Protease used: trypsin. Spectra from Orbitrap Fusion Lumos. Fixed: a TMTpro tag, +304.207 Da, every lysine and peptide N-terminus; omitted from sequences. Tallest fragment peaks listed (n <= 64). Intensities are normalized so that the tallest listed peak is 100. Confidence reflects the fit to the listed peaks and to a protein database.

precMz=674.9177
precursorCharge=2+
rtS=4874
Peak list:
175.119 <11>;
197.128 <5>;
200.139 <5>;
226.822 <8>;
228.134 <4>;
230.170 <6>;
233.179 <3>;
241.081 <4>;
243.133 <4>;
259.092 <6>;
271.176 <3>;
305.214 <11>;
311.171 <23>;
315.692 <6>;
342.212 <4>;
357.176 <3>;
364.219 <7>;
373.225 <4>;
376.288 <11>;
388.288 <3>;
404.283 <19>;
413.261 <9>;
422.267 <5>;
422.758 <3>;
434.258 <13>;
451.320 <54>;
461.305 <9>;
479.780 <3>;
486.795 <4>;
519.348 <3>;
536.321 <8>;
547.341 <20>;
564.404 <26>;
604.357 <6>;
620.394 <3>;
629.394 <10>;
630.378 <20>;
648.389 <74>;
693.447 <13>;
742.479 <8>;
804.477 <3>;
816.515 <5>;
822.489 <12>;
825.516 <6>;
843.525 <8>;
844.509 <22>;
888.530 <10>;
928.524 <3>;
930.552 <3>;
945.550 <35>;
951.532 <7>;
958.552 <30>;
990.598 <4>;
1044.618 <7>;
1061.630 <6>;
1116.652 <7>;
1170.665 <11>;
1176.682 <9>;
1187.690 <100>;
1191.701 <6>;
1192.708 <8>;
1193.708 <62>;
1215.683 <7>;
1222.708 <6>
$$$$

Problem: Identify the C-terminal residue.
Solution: Arginine, R.

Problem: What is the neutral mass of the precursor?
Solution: It comes to 1347.821 Da, via (m/z − 1.00728) × 2.

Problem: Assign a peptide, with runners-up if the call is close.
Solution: VGPALTFALR (99%)

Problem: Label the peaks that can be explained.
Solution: y1 = 175.119; y2-NH3 = 271.176; intact tag = 305.214; y3-NH3 = 342.212; a1 = 376.288; b1 = 404.283; b2 = 461.305; b4 = 629.394; b5 = 742.479; b6-H2O = 825.516; b6 = 843.525; y8 = 888.530; y9-NH3 = 928.524; y9 = 945.550; b7 = 990.598; b8 = 1061.630
Probably co-isolated: EITPVNIEEELK [z=3] - y1 = 451.320; b2 = 547.341; y2 = 564.404; b3 = 648.389; y3 = 693.447; y4 = 822.489; b5 = 844.509; y5 = 951.532; b6 = 958.552